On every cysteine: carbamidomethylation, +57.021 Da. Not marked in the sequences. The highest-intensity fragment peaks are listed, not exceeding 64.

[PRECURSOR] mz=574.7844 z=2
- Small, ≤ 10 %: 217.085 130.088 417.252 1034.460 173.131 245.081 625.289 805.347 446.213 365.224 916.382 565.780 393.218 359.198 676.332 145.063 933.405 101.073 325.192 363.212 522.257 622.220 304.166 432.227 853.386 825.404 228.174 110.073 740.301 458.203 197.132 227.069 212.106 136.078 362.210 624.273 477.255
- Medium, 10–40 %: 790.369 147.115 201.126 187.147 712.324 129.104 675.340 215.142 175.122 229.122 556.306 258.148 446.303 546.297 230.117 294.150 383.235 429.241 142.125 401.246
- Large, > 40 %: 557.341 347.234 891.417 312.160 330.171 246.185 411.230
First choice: SGLTDEEIER
Match confidence: 0.99
Formula: C46H77N13O21; Calculated mass: 1147.5357 Da; Mass error: +16.1 ppm; Bond coverage: 8 of 9; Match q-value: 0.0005; Protein match: Chaperone protein DnaK (dnaK, A0A1D2KP24); Location: 475-484; Protein's organism: Brochothrix thermosphacta; Termini: one end was not made by the enzyme; Order taken from the database: S1-G2
Peak assignments:
145.063: b2
175.122: y1
258.148: b3
304.166: y2
312.160: internal LTD-H2O
330.171: internal LTD
359.198: b4
417.252: y3
446.213: y7++
522.257: y9-H2O++
546.297: y4
565.780: p-H2O++
675.340: y5
790.369: y6
891.417: y7

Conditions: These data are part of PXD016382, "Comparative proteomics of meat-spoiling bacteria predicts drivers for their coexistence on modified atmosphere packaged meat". Sample details: material: bacterial cells; medium: meat simulation medium; time: exponential growth phase. Proteins were cut into peptides with trypsin. Measured on Q Exactive HF-X (HCD).